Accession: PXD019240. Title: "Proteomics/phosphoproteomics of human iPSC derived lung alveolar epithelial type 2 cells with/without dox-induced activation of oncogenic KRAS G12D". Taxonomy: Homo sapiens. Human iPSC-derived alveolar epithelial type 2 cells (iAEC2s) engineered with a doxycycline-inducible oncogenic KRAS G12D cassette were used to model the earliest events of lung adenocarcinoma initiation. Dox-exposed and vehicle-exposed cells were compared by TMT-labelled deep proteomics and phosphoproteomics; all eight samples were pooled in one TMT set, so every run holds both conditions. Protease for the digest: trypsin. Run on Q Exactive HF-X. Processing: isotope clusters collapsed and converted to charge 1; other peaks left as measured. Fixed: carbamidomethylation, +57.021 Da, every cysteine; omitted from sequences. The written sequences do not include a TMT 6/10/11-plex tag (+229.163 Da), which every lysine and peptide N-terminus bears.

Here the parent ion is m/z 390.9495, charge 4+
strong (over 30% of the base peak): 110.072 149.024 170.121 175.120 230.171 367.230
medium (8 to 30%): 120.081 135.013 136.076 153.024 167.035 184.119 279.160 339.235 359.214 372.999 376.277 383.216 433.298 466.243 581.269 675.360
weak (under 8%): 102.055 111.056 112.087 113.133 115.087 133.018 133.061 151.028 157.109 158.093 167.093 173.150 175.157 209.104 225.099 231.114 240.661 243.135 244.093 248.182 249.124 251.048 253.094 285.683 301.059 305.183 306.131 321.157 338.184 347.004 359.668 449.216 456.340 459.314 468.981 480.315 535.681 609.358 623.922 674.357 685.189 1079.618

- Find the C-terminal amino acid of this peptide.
  R (arginine).

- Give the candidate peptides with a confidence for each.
  HLEFSHDQYR, probability 99%

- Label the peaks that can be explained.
  110.072 [H immonium] | 230.171 [whole tag] | 367.230 [b1] | 175.120 [y1] | 120.081 [F immonium] | 581.269 [y4] | 184.119 [b1^2] | 466.243 [y3] | 339.235 [a1] | 136.076 [Y immonium] | 102.055 [E immonium] | 359.668 [y5^2] | 609.358 [b3] | 112.087 [R-NH3 immonium] | 158.093 [y1-NH3] | 338.184 [y2] | 449.216 [y3-NH3] | 305.183 [b3^2] | 321.157 [y2-NH3] | 157.109 [y1-H2O] | 480.315 [b2] | 240.661 [b2^2]

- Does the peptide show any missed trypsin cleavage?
  No site was missed.

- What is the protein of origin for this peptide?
  N-acetylneuraminate-9-phosphate synthase (NANS, Q9NR45), residues 87 to 96.

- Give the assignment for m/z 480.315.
  m/z 480.315 is labelled b2, which refers to the first 2 residues (HL), charge 1+.